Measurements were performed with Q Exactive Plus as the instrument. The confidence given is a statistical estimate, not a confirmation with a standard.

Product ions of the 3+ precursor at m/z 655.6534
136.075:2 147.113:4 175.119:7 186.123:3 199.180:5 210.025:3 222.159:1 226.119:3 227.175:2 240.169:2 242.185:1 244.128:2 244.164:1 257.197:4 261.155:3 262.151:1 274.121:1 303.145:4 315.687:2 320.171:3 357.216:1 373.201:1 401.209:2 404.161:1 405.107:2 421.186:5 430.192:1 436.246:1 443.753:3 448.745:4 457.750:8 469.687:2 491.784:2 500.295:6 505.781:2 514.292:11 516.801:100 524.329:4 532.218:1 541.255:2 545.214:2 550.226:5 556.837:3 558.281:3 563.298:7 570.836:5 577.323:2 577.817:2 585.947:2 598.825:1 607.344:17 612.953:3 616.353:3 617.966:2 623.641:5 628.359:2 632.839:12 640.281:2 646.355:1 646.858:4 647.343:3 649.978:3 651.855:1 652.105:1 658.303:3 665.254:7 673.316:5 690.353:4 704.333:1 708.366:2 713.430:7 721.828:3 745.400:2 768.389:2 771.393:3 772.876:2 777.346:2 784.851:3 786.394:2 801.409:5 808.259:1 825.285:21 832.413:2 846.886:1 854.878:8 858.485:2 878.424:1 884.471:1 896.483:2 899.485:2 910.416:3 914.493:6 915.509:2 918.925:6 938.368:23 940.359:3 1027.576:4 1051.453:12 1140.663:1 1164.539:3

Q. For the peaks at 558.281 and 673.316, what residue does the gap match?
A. For a gap of 115.035, the match is aspartate (D), with residue mass 115.027.

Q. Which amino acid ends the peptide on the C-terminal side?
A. Lysine, symbol K.

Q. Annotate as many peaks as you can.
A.
m/z 147.113: y1+ +K
m/z 261.155: y2+ +N
m/z 421.186: y3+ +C[Carbamidomethyl]
m/z 550.226: y4+ +E
m/z 665.254: y5+ +D
m/z 825.285: y6+ +C[Carbamidomethyl]
m/z 938.368: y7+ +L
m/z 469.687: y7++
m/z 1051.453: y8+ +I
m/z 1164.539: y9+ +L
m/z 704.333: y11++ +DK
m/z 854.878: y14++ +GED
m/z 918.925: y15++ +K
m/z 612.953: y15+++
m/z 257.197: b2+ +KK
m/z 558.281: b5+ +GED
m/z 673.316: b6+ +D
m/z 801.409: b7+ +K
m/z 401.209: b7++
m/z 914.493: b8+ +L
m/z 457.750: b8++
m/z 1027.576: b9+ +I
m/z 514.292: b9++
m/z 1140.663: b10+ +L
m/z 570.836: b10++
m/z 708.366: b12++ +C[Carbamidomethyl]D
m/z 244.128: y2-NH3+
m/z 404.161: y3-NH3+
m/z 532.218: y4-H2O+
m/z 808.259: y6-NH3+
m/z 910.416: y15-NH3++
m/z 240.169: b2-NH3+
m/z 896.483: b8-H2O+
m/z 448.745: b8-H2O++
m/z 505.781: b9-NH3++
m/z 649.978: precursor-NH3+++
m/z 357.216: int DKL
m/z 405.107: int C[Carbamidomethyl]DE
m/z 430.192: int KGED
m/z 500.295: int LILC[Carbamidomethyl]
m/z 915.509: b8+ isotope

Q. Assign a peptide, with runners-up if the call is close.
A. KKGEDDKLILC[Carbamidomethyl]DEC[Carbamidomethyl]NK
Estimated confidence: high, 99%